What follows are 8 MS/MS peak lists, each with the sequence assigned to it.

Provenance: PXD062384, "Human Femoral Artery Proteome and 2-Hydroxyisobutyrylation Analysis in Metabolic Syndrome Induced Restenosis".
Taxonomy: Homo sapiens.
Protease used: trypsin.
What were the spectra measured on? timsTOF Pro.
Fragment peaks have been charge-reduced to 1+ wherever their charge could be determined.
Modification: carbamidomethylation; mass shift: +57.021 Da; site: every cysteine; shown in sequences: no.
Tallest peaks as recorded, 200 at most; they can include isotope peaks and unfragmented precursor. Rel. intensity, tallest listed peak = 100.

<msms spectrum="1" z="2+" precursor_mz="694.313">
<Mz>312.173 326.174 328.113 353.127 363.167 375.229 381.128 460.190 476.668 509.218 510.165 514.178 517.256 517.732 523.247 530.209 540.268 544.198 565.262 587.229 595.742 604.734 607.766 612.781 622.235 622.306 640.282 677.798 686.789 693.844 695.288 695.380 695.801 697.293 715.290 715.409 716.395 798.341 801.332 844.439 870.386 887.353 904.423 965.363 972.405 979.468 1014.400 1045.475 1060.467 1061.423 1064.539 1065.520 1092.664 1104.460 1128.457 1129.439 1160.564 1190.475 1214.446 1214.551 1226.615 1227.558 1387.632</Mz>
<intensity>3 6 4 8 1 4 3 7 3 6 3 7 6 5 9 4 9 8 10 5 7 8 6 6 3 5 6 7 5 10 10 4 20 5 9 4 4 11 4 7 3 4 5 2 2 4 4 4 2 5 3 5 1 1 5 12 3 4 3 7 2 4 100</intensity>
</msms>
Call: YCGYEKPDDIK
P(correct): 90%
Monoisotopic mass: 1386.6126 Da
Organism: Homo sapiens
Fragment assignments: 353.127: a(3), 375.229: y(3), 381.128: b(3), 544.198: b(4), 612.781: y(10)^2, 715.409: y(6), 801.332: b(6), 844.439: y(7), 1064.539: y(9), 1128.457: b(9), 1387.632: p

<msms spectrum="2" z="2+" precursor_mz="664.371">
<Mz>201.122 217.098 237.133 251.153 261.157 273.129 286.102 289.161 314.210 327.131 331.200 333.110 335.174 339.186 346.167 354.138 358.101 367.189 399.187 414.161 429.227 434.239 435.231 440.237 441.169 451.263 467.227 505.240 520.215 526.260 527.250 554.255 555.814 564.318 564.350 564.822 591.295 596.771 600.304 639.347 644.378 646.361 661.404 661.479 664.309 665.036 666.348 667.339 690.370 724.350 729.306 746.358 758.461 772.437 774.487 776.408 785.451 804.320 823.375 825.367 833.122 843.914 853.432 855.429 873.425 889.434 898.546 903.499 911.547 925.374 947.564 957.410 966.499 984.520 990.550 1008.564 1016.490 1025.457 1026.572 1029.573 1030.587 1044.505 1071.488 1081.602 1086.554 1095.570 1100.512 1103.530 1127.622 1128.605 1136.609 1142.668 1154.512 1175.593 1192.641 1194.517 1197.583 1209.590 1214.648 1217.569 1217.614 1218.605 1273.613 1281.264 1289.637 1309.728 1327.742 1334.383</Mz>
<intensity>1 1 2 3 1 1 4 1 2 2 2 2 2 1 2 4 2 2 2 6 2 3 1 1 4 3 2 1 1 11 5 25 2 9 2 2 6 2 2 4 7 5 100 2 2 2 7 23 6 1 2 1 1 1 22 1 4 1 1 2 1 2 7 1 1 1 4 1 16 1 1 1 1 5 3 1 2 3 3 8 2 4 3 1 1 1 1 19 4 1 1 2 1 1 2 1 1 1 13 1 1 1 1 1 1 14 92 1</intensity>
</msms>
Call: LSTDHIPILYR
P(correct): 99%
Monoisotopic mass: 1326.7296 Da
Organism: Homo sapiens
Fragment assignments: 201.122: b(2), 331.200: y(5)^2, 354.138: int TDH, 399.187: b(4)-18, 434.239: y(3)-17, 441.169: int STDH, 451.263: y(3), 467.227: int TDHI, 526.260: a(5), 554.255: b(5), 564.318: y(9)^2, 564.350: y(4), 564.822: y(9)^2 M+1, 639.347: a(6), 644.378: y(5)-17, 661.404: y(5), 667.339: b(6), 774.487: y(6), 911.547: y(7), 990.550: b(9), 1008.564: y(8)-18, 1026.572: y(8), 1127.622: y(9), 1214.648: y(10), 1327.742: p

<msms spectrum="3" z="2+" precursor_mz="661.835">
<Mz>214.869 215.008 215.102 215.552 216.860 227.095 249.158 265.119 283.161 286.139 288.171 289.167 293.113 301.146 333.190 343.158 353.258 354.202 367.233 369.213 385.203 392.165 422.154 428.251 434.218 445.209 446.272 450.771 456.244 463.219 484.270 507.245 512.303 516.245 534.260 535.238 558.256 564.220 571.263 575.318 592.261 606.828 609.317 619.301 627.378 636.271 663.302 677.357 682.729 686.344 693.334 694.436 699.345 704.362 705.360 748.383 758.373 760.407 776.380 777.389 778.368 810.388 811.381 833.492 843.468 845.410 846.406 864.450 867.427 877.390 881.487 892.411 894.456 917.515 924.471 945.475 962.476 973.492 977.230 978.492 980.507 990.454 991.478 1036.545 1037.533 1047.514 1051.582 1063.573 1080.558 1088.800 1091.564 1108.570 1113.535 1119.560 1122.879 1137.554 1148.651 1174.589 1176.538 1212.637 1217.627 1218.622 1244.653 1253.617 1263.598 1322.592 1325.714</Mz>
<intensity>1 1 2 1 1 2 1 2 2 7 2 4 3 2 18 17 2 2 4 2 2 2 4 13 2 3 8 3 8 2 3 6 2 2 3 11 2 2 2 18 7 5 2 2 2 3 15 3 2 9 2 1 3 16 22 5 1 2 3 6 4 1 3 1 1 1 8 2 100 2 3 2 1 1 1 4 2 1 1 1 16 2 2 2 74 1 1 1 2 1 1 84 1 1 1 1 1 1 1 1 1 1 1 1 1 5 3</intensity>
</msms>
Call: DVAGLYEEIWK
P(correct): 99%
Monoisotopic mass: 1321.6554 Da
Organism: Homo sapiens
Fragment assignments: 215.102: b(2), 265.119: int YE-28, 286.139: b(3), 293.113: int YE, 333.190: y(2), 343.158: b(4), 422.154: int YEE, 428.251: a(5), 434.218: y(6)^2, 446.272: y(3), 456.244: b(5), 463.219: int GLYE, 535.238: int LYEE, 558.256: int EEIW, 575.318: y(4), 619.301: b(6), 686.344: y(5)-18, 704.362: y(5), 867.427: y(6), 877.390: b(8), 980.507: y(7), 1037.533: y(8), 1108.570: y(9), 1176.538: b(10)

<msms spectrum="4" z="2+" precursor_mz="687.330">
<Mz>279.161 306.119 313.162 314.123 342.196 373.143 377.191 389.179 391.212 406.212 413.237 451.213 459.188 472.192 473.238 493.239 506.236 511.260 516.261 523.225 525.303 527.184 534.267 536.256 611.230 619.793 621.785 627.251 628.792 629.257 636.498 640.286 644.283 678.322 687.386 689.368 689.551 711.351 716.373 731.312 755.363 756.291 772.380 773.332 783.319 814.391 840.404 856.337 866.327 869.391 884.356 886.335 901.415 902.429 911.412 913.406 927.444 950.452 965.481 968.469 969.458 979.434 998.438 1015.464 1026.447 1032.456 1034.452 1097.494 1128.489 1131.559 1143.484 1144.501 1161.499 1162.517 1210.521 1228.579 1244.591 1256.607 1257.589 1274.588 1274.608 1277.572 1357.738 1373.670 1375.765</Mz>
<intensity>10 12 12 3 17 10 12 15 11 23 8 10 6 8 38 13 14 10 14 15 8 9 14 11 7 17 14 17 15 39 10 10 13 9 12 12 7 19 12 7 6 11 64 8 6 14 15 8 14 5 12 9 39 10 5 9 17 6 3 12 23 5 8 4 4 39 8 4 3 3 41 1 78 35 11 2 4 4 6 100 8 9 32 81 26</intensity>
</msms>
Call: VLEMEHTQQMK
P(correct): 99%
Monoisotopic mass: 1372.6479 Da
Organism: Homo sapiens
Fragment assignments: 342.196: b(3), 389.179: y(3)-17, 406.212: y(3), 451.213: y(7)^2, 473.238: b(4), 516.261: y(4)-18, 534.267: y(4), 628.792: y(10)-18^2, 678.322: p-18^2, 755.363: y(6)-17, 772.380: y(6), 840.404: b(7), 901.415: y(7), 950.452: b(8)-18, 968.469: b(8), 1032.456: y(8), 1143.484: y(9)-18, 1161.499: y(9), 1210.521: b(10)-17, 1274.588: y(10)

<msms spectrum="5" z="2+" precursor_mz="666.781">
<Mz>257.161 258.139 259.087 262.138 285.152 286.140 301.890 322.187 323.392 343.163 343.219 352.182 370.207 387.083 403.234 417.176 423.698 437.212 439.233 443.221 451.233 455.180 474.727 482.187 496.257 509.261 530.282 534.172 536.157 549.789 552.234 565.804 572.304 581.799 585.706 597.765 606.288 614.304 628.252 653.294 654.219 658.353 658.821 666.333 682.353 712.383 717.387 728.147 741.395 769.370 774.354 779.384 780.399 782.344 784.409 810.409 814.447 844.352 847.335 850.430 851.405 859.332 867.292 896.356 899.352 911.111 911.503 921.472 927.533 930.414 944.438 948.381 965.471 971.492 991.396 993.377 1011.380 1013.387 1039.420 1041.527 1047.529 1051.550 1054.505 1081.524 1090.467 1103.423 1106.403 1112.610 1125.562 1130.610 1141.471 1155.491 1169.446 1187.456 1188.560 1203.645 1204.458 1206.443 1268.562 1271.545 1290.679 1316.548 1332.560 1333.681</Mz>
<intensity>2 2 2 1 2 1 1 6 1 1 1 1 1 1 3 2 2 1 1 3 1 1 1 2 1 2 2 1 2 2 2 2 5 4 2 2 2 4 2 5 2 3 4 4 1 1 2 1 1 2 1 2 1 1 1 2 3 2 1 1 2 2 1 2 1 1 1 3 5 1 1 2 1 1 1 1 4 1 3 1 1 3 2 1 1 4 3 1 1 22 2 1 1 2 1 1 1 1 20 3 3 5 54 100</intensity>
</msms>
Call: KTGM[Oxidation]MDTDDFR
P(correct): 85%
Monoisotopic mass: 1331.5486 Da
Fragment assignments: 322.187: y(2), 370.207: b(4)-64, 417.176: b(4)-17, 437.212: y(3), 552.234: y(4), 653.294: y(5), 896.356: b(8), 899.352: y(7), 993.377: b(9)-18, 1011.380: b(9), 1039.420: y(9)-64, 1103.423: y(9), 1187.456: y(10)-17, 1204.458: y(10), 1332.560: p

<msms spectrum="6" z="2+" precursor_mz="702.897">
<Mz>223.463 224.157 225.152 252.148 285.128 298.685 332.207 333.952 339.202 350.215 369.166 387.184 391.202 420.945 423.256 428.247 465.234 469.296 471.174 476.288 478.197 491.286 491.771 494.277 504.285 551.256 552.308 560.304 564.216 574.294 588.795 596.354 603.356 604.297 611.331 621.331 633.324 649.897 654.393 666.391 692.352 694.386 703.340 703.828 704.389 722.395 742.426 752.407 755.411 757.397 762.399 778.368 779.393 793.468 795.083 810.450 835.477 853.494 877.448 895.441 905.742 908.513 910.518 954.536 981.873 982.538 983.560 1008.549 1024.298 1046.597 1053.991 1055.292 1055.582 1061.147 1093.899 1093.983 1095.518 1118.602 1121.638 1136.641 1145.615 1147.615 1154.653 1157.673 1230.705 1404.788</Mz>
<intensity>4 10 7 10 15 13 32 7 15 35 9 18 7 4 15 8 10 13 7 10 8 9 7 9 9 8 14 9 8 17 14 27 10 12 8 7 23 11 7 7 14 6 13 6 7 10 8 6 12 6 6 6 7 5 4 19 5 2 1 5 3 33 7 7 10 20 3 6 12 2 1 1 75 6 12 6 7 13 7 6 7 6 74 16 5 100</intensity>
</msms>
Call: HIVFVGSIEYLK
P(correct): 99%
Monoisotopic mass: 1403.7813 Da
Organism: Homo sapiens
Fragment assignments: 332.207: b(3)-18, 350.215: b(3), 423.256: y(3), 491.771: b(9)^2, 552.308: y(4), 596.354: b(5), 694.386: p-17^2, 722.395: b(7)-18, 752.407: y(6), 835.477: b(8)-18, 853.494: b(8), 908.513: y(8), 954.536: a(9), 982.538: b(9), 1055.582: y(9), 1136.641: y(10)-18, 1145.615: b(10), 1154.653: y(10), 1404.788: p

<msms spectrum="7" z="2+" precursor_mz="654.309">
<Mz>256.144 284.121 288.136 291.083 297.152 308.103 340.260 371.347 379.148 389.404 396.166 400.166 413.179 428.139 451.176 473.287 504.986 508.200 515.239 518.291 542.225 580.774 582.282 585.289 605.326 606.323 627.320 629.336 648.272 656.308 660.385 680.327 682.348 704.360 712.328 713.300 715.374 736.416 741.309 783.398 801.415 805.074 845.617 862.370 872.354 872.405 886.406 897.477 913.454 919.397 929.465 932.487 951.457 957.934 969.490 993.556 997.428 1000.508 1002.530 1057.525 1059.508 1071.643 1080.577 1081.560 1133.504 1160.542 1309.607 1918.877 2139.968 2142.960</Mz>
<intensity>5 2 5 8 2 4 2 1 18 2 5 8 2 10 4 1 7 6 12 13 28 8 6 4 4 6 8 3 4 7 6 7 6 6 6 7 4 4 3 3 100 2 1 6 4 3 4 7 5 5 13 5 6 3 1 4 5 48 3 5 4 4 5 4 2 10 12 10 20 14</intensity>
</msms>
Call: FCAQPWEEIK
P(correct): 99%
Monoisotopic mass: 1306.6016 Da
Organism: Homo sapiens
Fragment assignments: 308.103: b(2), 379.148: b(3), 413.179: int PWE, 518.291: y(4), 542.225: int PWEE, 580.774: y(9)^2, 704.360: y(5), 783.398: y(6)-18, 801.415: y(6), 929.465: y(7), 1000.508: y(8), 1160.542: y(9)

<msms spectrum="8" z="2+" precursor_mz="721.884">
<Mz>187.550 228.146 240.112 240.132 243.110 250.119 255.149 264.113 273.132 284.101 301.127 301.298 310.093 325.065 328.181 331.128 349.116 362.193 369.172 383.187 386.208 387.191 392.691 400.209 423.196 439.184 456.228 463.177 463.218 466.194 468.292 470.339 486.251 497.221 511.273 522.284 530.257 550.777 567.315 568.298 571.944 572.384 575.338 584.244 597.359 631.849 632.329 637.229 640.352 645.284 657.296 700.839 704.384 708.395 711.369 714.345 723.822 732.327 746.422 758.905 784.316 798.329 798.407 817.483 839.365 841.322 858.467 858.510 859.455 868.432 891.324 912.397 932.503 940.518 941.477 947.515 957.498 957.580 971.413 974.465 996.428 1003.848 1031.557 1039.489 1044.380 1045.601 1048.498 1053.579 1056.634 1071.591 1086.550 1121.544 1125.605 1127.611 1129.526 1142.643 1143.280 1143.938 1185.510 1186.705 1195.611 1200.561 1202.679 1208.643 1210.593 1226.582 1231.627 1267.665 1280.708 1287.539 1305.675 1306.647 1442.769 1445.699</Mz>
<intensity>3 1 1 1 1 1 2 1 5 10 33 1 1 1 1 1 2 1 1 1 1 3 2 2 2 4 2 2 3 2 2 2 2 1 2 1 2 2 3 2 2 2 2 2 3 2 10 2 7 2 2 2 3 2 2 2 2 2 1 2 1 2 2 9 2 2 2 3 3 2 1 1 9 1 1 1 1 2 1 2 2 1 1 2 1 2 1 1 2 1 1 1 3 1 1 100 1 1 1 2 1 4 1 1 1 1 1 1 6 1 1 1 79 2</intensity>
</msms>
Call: YHPIDIETSVIR
P(correct): 99%
Monoisotopic mass: 1441.7565 Da
Fragment assignments: 273.132: a(2), 301.127: b(2), 511.273: b(4), 568.298: int PIDIE, 631.849: y(11)-17^2, 640.352: y(11)^2, 704.384: y(6), 817.483: y(7), 868.432: b(7), 932.503: y(8), 1045.601: y(9), 1125.605: y(10)-17, 1142.643: y(10), 1442.769: p